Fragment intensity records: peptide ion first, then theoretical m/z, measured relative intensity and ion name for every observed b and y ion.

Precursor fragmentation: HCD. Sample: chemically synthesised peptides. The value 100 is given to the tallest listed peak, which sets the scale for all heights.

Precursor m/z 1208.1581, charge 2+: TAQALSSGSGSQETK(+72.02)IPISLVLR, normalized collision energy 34
173.092[5] <b2>
175.119[22] <y1>
288.203[6] <y2>
301.151[21] <b3>
372.188[23] <b4>
387.271[5] <y3>
485.272[5] <b5>
587.388[17] <y5>
797.524[100] <y7>
910.608[16] <y8>
1110.724[6] <y9>
1211.772[9] <y10>
1612.927[6] <y14>
1756.980[5] <y16>

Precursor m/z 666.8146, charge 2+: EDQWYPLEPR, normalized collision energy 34
175.119[11] <y1>
245.077[3] <b2>
272.172[54] <y2>
306.179[4] <y5(2+)>
373.135[18] <b3>
401.214[4] <y3>
514.298[4] <y4>
559.215[5] <b4>
611.351[100] <y5>
722.278[1] <b5>
774.414[46] <y6>
960.494[27] <y7>
1088.552[2] <y8>

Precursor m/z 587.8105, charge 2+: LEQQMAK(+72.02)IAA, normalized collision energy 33
161.092[97] <y2>
243.134[32] <b2>
274.176[7] <y3>
371.193[24] <b3>
451.226[4] <b7(2+)>
474.292[6] <y4>
499.251[28] <b4>
531.268[9] <y9(2+)>
630.292[59] <b5>
701.329[100] <b6>
901.445[64] <b7>
1014.529[8] <b8>
1061.530[11] <y9>

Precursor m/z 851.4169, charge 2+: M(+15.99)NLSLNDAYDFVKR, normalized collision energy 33
175.119[34] <y1>
262.086[100] <b2>
375.170[44] <b3>
462.202[7] <b4>
575.286[13] <b5>
664.336[8] <y11(2+)>
898.478[7] <y7>
1127.548[94] <y9>
1300.551[4] <b11>
1327.664[39] <y11>

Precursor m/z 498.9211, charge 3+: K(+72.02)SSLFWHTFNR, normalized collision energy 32
145.085[2] <y2(2+)>
175.119[41] <y1>
288.155[56] <b2>
289.162[23] <y2>
318.174[1] <b5(2+)>
337.672[32] <y5(2+)>
375.187[10] <b3>
430.712[19] <y6(2+)>
436.230[32] <y3>
479.743[2] <b7(2+)>
488.271[8] <b4>
504.246[37] <y7(2+)>
530.267[2] <b8(2+)>
537.278[91] <y4>
560.788[10] <y8(2+)>
604.304[37] <y9(2+)>
635.340[4] <b5>
647.820[36] <y10(2+)>
660.822[1] <b10(2+)>
674.337[100] <y5>
821.419[2] <b6>
860.416[59] <y6>
1007.485[27] <y7>
1120.569[1] <y8>

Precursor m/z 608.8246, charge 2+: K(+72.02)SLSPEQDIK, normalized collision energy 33
147.113[17] <y1>
260.197[21] <y2>
288.155[46] <b2>
365.193[4] <y6(2+)>
375.224[11] <y3>
401.239[36] <b3>
488.271[11] <b4>
503.282[16] <y4>
632.325[6] <y5>
714.367[1] <b6>
729.378[100] <y6>
816.410[78] <y7>
842.425[2] <b7>
929.494[63] <y8>
957.452[2] <b8>
1016.526[61] <y9>

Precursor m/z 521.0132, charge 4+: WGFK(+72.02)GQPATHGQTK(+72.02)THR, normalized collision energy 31
156.593[2] <y2(2+)>
175.119[47] <y1>
207.116[3] <y3(2+)>
244.108[24] <b2>
312.178[7] <y2>
324.661[10] <b5(2+)>
357.698[2] <y5(2+)>
379.863[3] <y9(3+)>
388.690[1] <b6(2+)>
391.176[21] <b3>
413.226[28] <y3>
421.728[1] <y6(2+)>
435.893[12] <y11(3+)>
437.216[1] <b7(2+)>
450.238[10] <y7(2+)>
518.768[18] <y8(2+)>
523.259[2] <b9(2+)>
564.292[9] <y14(3+)>
569.292[26] <y9(2+)>
590.625[1] <b15(3+)>
591.293[16] <b4>
591.788[5] <b10(2+)>
604.810[21] <y10(2+)>
613.342[4] <y4>
648.314[14] <b5>
653.337[100] <y11(2+)>
714.389[21] <y5>
745.877[17] <y13(2+)>
776.373[2] <b6>
842.448[7] <y6>
845.935[7] <y14(2+)>
873.425[1] <b7>
899.469[25] <y7>
1036.528[5] <y8>
1137.576[2] <y9>

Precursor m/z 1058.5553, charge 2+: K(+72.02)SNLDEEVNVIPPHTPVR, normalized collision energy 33
175.119[45] <y1>
288.155[15] <b2>
371.240[12] <y3>
402.198[16] <b3>
706.399[14] <y6>
803.452[100] <y7>
1129.648[11] <y10>

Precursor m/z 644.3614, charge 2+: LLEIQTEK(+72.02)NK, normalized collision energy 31
147.113[21] <y1>
227.175[41] <b2>
261.156[9] <y2>
356.218[36] <b3>
410.214[4] <y6(2+)>
461.272[27] <y3>
469.302[2] <b4>
590.314[27] <y4>
597.361[1] <b5>
691.362[100] <y5>
819.421[25] <y6>
932.505[14] <y7>
1027.567[2] <b8>
1061.547[30] <y8>
1141.610[6] <b9>
1174.631[3] <y9>

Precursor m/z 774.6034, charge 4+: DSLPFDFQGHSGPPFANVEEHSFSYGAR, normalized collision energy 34
175.119[83] <y1>
203.066[40] <b2>
246.156[26] <y2>
303.178[14] <y3>
462.720[22] <y8(2+)>
466.241[14] <y4>
553.273[22] <y5>
591.762[9] <y10(2+)>
603.285[12] <y16(3+)>
641.297[9] <y11(2+)>
696.989[9] <y19(3+)>
698.318[9] <y12(2+)>
700.341[43] <y6>
733.837[20] <y13(2+)>
741.836[8] <b14(2+)>
787.373[100] <y7>
807.371[8] <y14(2+)>
807.705[9] <y22(3+)>
846.047[10] <y23(3+)>
855.897[24] <y15(2+)>
895.070[17] <y24(3+)>
904.424[75] <y16(2+)>
924.432[83] <y8>
927.421[23] <y25(3+)>
932.934[37] <y17(2+)>
950.425[12] <b8>
974.432[16] <b27(3+)>
976.450[31] <y18(2+)>
1044.980[8] <y19(2+)>
1053.475[57] <y9>
1182.517[87] <y10>
1211.054[9] <y22(2+)>
1281.586[25] <y11>
1395.629[29] <y12>
1466.666[16] <y13>
1710.787[19] <y15>
1807.840[7] <y16>

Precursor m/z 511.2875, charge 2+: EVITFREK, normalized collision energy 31
147.113[13] <y1>
229.118[51] <b2>
276.155[3] <y2>
290.166[2] <y4(2+)>
340.690[27] <y5(2+)>
342.202[5] <b3>
373.713[1] <b6(2+)>
397.232[31] <y6(2+)>
432.257[10] <y3>
443.250[2] <b4>
446.766[7] <y7(2+)>
579.325[34] <y4>
680.373[100] <y5>
746.420[2] <b6>
793.457[93] <y6>
875.462[2] <b7>
892.525[3] <y7>